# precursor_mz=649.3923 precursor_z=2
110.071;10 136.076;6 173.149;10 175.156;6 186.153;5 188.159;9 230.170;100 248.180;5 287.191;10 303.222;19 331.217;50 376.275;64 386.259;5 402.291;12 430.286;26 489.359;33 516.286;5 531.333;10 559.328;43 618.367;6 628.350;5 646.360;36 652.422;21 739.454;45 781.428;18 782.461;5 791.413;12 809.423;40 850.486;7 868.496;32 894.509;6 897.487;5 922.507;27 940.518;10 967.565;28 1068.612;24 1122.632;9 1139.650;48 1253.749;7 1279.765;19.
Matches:
  [TMT6plex]-TVESYLK[TMT6plex]: almost certain
PTMs: a TMT 6/10/11-plex tag on the N-terminus and a TMT 6/10/11-plex tag on K7 | Elemental formula: C54[13C]8H102N10[15N]2O17 | Mass error: +0.4 ppm | Matched intensity: 77% | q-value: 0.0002 | Taxon: Staphylococcus aureus | Precursor neutral mass: 1296.770 Da | Order not fixed by the main ion series: none
Assigned peaks:
110.071;10(none) 136.076;6(immonium Y) 173.149;10(none) 175.156;6(none) 186.153;5(none) 188.159;9(none) 230.170;100(intact tag) 248.180;5(none) 287.191;10(none) 303.222;19(a_1) 331.217;50(b_1) 376.275;64(y_1) 386.259;5(none) 402.291;12(a_2) 430.286;26(b_2) 489.359;33(y_2) 516.286;5(none) 531.333;10(a_3) 559.328;43(b_3) 618.367;6(a_4) 628.350;5(b_4-H2O) 646.360;36(b_4) 652.422;21(y_3) 739.454;45(y_4) 781.428;18(a_5) 782.461;5(none) 791.413;12(b_5-H2O) 809.423;40(b_5) 850.486;7(y_5-H2O) 868.496;32(y_5) 894.509;6(a_6) 897.487;5(none) 922.507;27(b_6) 940.518;10(none) 967.565;28(y_6) 1068.612;24(none) 1122.632;9(none) 1139.650;48(none) 1253.749;7(none) 1279.765;19(none).

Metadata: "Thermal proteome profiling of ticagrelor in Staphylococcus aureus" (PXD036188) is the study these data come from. The analysed material came from Staphylococcus aureus. Two-dimensional thermal proteome profiling (temperature and ticagrelor concentration) was used to find proteins whose stability or abundance changes when Staphylococcus aureus lysate or live cells are exposed to the antiplatelet drug ticagrelor. This was part of a study of drug combinations in Gram-positive bacteria, where ticagrelor synergised with cationic antibiotics. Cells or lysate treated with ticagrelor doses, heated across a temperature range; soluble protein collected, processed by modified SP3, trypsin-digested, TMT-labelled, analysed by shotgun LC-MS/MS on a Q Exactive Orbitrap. Experimental condition: tmt mix: ticagrelor doses and temperatures (2D thermal proteome profiling). Proteins were proteolysed with trypsin. Instrument = Q Exactive.